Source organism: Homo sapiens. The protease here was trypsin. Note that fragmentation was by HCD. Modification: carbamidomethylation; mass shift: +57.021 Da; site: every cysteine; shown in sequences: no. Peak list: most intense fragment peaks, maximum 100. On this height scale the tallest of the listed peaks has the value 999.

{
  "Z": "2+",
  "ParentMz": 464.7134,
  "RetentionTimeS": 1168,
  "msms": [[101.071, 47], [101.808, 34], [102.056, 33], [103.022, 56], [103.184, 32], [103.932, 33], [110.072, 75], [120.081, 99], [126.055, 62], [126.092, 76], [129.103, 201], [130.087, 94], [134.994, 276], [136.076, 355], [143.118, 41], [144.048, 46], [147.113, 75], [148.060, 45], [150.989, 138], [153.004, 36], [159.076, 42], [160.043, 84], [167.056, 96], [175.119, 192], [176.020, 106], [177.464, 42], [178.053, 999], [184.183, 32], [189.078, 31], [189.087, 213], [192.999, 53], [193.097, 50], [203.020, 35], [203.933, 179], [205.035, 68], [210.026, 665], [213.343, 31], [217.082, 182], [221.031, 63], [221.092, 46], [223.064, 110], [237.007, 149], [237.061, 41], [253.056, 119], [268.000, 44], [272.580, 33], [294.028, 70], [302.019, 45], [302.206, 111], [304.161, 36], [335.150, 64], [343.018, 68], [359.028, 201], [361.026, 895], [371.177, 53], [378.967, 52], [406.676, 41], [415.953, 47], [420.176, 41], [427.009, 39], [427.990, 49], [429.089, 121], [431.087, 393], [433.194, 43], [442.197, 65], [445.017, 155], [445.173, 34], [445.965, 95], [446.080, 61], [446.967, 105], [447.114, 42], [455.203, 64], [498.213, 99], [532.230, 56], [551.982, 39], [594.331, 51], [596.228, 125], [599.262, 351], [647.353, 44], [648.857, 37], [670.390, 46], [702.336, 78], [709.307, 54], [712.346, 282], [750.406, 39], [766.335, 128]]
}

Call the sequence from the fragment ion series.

The uncharged mass of the precursor at m/z 464.7134 (2+) is 927.412 Da.

y fragments, read from the C-terminus, starting with one water and one proton (19.018):
y1 175.119: +156.101 = R
y2 335.150: +160.031 = C(+57.02)
y3 498.213: +163.063 = Y
y4 599.262: +101.049 = T
y5 712.346: +113.084 = L/I
Taking the last y ion from MH+ leaves 216.07 = possibly D + T, or E + S

Sequence with mass gaps: (216.07 Da)LTYCR. Any L could be I.

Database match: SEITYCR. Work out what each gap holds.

SE accounts for the 216.07 gap (calc. 216.075).
Whole peptide: calculated 927.412 Da, measured 927.412.

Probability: 99%
Peak annotations: Imm-Y at 136.076, y4 at 599.262, y5 at 712.346, a2 at 189.087, y1 at 175.119, b2 at 217.082, y3 at 498.213, y2 at 335.150, Imm-E at 102.056